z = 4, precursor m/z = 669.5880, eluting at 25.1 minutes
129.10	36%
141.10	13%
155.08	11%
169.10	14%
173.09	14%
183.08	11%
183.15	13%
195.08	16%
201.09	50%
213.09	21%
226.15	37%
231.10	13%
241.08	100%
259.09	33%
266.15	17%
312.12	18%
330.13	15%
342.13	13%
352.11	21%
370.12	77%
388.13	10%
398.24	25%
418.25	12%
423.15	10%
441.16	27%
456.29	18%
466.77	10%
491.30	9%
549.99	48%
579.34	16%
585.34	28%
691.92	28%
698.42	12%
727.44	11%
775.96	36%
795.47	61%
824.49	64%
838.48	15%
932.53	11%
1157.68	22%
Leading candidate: (-17.03)-QEEAEEEEAPPAPKPKHPLEALPR
Est. probability: 0.99
Mods: cyclisation to pyroglutamate on the N-terminus | Chemical formula: C118H183N31O40 | Calculated mass: 2674.3239 Da
Marked peaks: 456.29 = y(4), 585.34 = y(5) +E, 698.42 = y(6) +L, 795.47 = y(7) +P, 398.24 = y(7)(2+), 932.53 = y(8) +H, 466.77 = y(8)(2+), 1157.68 = y(10) +PK, 579.34 = y(10)(2+), 691.92 = y(12)(2+) +PK, 727.44 = y(13)(2+) +A, 775.96 = y(14)(2+) +P, 824.49 = y(15)(2+) +P, 549.99 = y(15)(3+), 241.08 = b(2) +(-17.03)-QE, 370.12 = b(3) +E, 441.16 = b(4) +A, 352.11 = b(3)-H2O, 423.15 = b(4)-H2O, 213.09 = a(2), 342.13 = a(3), 141.10 = int AP-CO, 169.10 = int AP, 173.09 = int EA-CO, 183.08 = int EA-H2O, 201.09 = int EA, 226.15 = int PK, 231.10 = int EE-CO, 259.09 = int EE, 266.15 = int APP, 312.12 = int EEA-H2O, 330.13 = int EEA, 388.13 = int EEE, 491.30 = int PPAPK

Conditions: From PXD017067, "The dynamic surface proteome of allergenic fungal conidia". Recorded for this sample: organism: Alternaria alternata; material: resting conidia. Enzymatic digestion was performed using trypsin. Instrument of acquisition: Q Exactive.